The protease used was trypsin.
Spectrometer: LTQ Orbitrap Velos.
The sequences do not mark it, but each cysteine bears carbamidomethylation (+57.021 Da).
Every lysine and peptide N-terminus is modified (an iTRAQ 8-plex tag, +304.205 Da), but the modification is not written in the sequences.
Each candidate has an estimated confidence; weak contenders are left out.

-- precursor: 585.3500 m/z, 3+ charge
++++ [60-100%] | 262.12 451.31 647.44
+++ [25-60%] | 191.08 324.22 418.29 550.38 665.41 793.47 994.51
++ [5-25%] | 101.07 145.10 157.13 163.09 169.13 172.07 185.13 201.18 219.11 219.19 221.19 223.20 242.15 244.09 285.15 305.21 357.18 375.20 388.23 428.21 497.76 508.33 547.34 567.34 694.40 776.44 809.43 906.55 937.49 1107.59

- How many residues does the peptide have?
  It has 10 residues.

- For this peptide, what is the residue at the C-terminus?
  K = lysine.

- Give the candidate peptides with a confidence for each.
  IEFDQGLPVK
Estimated confidence: 99%
Next best: n/a

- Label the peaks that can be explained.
  101.07 immonium Q, 244.09 int(DQ), 305.21 cleaved tag, 324.22 y3++, 418.29 b1+, 451.31 y1+, 547.34 b2+, 550.38 y2+, 647.44 y3+, 694.40 b3+, 809.43 b4+, 937.49 b5+, 994.51 b6+, 1107.59 b7+

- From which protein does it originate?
  Argininosuccinate synthase (PTTT1_LOCUS7083, A0A8J9SPG7), residues 227 to 236.

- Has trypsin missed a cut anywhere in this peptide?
  No site was missed.

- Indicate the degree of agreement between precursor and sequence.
  theoretical_mz=585.3485; error=+2.6 ppm.

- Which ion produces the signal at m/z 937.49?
  The ion observed at m/z 937.49 is b5+. It represents the first 5 residues (IEFDQ), charge 1+.